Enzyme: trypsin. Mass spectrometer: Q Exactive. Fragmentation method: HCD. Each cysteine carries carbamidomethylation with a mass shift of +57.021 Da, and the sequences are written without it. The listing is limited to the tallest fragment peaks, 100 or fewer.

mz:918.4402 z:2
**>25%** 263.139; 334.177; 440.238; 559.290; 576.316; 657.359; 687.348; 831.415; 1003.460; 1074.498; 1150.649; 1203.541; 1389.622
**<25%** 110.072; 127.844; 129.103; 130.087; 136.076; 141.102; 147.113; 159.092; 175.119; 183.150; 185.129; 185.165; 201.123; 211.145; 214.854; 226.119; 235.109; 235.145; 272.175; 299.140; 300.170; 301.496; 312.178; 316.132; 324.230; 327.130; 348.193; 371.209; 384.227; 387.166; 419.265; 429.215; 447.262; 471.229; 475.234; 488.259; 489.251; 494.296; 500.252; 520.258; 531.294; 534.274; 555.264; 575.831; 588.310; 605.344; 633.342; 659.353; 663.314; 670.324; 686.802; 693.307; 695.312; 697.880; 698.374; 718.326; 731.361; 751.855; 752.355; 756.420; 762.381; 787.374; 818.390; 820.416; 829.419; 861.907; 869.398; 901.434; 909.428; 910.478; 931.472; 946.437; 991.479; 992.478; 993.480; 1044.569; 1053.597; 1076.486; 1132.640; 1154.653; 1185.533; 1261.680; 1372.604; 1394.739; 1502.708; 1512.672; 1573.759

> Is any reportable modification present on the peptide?
Modifications to report: none.

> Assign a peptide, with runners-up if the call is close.
VYALWEAGDIYDQHR [very strong]

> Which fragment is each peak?
  110.072 H immonium
  136.076 Y immonium
  159.092 W immonium
  175.119 y1
  185.129 internal AL
  235.109 internal YA
  235.145 a2
  263.139 b2
  272.175 internal LW-28
  300.170 internal LW
  312.178 y2
  316.132 internal WE
  334.177 b3
  348.193 internal YAL
  371.209 internal ALW
  387.166 internal WEA
  419.265 a4
  429.215 internal LWE
  440.238 y3
  447.262 b4
  500.252 internal ALWE
  534.274 internal YALW
  555.264 y4
  605.344 a5
  633.342 b5
  686.802 y11-17^2+
  695.312 y11^2+
  718.326 y5
  751.855 y12^2+
  752.355 y12^2+ isotope
  762.381 b6
  787.374 y13^2+
  831.415 y6
  909.428 p-18^2+
  946.437 y7
  1003.460 y8
  1074.498 y9
  1185.533 y10-18
  1203.541 y10
  1372.604 y11-17
  1389.622 y11
  1502.708 y12

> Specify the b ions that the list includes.
b2, b3, b4, b5 and b6.